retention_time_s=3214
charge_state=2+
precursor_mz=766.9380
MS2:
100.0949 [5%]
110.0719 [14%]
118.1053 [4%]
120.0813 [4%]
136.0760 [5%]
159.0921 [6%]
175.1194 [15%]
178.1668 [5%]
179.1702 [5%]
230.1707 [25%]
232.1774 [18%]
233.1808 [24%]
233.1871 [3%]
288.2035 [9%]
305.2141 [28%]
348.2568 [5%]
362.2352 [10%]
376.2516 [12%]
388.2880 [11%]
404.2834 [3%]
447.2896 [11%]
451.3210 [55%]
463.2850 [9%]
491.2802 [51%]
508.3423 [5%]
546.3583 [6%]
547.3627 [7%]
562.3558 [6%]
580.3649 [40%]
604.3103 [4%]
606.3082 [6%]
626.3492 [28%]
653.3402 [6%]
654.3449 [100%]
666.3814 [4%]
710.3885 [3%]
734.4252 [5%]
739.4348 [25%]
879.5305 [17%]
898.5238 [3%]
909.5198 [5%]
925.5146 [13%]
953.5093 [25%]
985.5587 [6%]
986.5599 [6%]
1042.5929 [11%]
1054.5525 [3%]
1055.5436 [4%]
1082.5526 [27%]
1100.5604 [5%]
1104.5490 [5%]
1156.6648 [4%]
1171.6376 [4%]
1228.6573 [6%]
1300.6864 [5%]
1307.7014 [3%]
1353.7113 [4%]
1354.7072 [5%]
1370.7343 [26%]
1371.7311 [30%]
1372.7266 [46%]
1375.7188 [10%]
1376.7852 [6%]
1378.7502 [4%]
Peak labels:
| m/z | ion |
|---|---|
| 136.0760 | Y immonium |
| 159.0921 | W immonium |
| 305.2141 | whole tag |
| 362.2352 | b1 |
| 451.3210 | y1 |
| 463.2850 | a2 |
| 491.2802 | b2 |
| 562.3558 | y2-18 |
| 580.3649 | y2 |
| 626.3492 | a3 |
| 654.3449 | b3 |
| 879.5305 | y4 |
| 925.5146 | a5 |
| 953.5093 | b5 |
| 1042.5929 | y5 |
| 1054.5525 | a6 |
| 1082.5526 | b6 |
| 1171.6376 | y6 |
Plausible peptides:
1. (tmtpro)-GEYIWEK(tmtpro) - fairly confident
Molecular formula: C60[13C]14H111N11[15N]4O19
Calculated monoisotopic mass: 1531.8532 Da
Share of listed intensity explained: 51%
Bonds covered: 5 of 6
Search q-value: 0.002
Protein match: von Willebrand factor (Vwf, Q8CIZ8)
Protein positions: 2682-2688
Protein's organism: Mus musculus
Measured neutral mass: 1531.861 Da

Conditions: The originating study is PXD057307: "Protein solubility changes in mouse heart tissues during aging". Taxonomy: Mus musculus. Recorded for this sample: material: heart tissue; fraction: 40. Proteins were digested with trypsin. Peptides were fragmented with HCD and the spectra were recorded on Q Exactive HF.